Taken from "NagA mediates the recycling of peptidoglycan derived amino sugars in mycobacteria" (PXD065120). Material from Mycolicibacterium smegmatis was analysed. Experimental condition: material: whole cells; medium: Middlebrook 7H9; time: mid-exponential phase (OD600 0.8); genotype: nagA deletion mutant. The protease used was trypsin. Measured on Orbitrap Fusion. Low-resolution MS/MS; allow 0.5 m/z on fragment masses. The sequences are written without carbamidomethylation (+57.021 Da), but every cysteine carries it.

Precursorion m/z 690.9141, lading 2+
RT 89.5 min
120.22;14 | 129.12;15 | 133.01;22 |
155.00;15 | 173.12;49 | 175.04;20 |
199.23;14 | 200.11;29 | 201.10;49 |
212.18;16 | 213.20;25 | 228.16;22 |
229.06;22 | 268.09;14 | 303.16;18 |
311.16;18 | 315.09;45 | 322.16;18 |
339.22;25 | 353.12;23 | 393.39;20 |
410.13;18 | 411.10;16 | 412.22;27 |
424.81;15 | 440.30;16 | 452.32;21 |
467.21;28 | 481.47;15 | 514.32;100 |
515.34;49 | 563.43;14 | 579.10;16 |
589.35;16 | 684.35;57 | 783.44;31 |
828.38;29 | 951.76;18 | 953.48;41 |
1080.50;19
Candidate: SLNLGIVGLPNVGK
Confidence: 99%
Modifications: none
Molecular formula: C62H109N17O18
Theoretical neutral mass: 1379.8136 Da
Cleavages seen: 7 of 13
Source protein: Ribosome-binding ATPase YchF (ychF, A0R2T0)
Protein positions: 2-15
Protein's organism: Mycolicibacterium smegmatis
Order not fixed by the main ion series: S1-L2, G5-I6, G8-L9, P10-N11, V12-K14
Annotation: y5 514.32, y7 684.35, a2 173.12, b2 201.10, b3 315.09, y10 953.48, y8 783.44, b5-H2O 467.21, y3 303.16, b4-H2O 410.13, y1-H2O 129.12